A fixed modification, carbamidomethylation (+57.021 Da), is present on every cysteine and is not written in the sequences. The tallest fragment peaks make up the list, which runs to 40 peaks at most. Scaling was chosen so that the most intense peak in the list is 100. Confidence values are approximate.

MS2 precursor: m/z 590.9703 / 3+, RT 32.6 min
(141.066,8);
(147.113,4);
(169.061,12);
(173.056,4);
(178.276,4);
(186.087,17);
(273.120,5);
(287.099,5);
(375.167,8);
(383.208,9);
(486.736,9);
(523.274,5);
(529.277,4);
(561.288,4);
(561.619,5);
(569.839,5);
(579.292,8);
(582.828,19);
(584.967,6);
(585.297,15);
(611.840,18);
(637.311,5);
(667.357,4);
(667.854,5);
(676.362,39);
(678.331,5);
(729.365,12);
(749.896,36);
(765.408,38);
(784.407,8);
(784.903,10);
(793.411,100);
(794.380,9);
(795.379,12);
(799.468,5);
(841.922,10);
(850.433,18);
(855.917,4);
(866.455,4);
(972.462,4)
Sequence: ANSFESRLTPSRFMK, 99%
Formula: C77H123N23O23S; Precursor error: +0.4 ppm; Matched intensity: 72%; Backbone bonds with an ion: 8 of 14; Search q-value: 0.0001
What each peak is: y1 = 147.113 | y6 = 765.408 | y6++ = 383.208 | y7 = 866.455 | y10++ = 611.840 | y11++ = 676.362 | y12++ = 749.896 | y13++ = 793.411 | y13+++ = 529.277 | y14++ = 850.433 | b2 = 186.087 | b3 = 273.120 | y11-H2O++ = 667.357 | y11-NH3++ = 667.854 | y13-H2O++ = 784.407 | y13-NH3++ = 784.903 | y14-NH3++ = 841.922 | b2-NH3 = 169.061 | parent-H2O+++ = 584.967 | parent-NH3+++ = 585.297

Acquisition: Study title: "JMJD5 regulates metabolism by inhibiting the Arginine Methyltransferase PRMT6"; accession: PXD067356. The study covers Homo sapiens and Mus musculus. Sample details: genotype: JMJD5 wild type. Protein cleavage by trypsin. MS2 spectra: HCD, acquired on Orbitrap Fusion Lumos.